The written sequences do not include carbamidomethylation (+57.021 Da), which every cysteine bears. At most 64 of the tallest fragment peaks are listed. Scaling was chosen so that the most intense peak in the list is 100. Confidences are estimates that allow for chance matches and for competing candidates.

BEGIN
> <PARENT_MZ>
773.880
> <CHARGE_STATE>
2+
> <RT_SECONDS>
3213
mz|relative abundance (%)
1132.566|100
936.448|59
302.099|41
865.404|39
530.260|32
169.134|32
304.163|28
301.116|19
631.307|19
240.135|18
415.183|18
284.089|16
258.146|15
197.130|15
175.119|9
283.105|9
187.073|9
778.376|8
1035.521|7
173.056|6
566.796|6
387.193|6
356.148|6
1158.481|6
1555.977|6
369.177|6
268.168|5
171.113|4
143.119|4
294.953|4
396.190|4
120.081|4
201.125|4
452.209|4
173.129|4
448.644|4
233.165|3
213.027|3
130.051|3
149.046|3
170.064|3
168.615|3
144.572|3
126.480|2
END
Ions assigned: immonium F (120.08), int VA-CO (143.12), int PV-CO (169.13), int VA (171.11), int GD (173.06), y1 (175.12), b2 (187.07), int PV (197.13), int VAS-H2O (240.14), int VAS (258.15), int PVA (268.17), b3-H2O (284.09), b3 (302.10), y2 (304.16), int PEE (356.15), b4 (415.18), y4 (530.26), y10²⁺ (566.80), y5 (631.31), y6 (778.38), y7 (865.40), y8 (936.45), y9 (1035.52), y10 (1132.57)
Proposed sequence: Q[Deamidated]GDLPVASFTPEER (prob. 75%); or QGDLPVASFTPEER at M+1 (prob. 15%)
The extra dalton could be deamidation or an isotope peak.
Protein: EPM2A-interacting protein 1 (EPM2AIP1, Q7L775) | Location: 83-96 | Measured neutral mass: 1545.745 Da

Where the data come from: The origin of the sample is Homo sapiens. Protein cleavage by trypsin. The fragmentation method was HCD.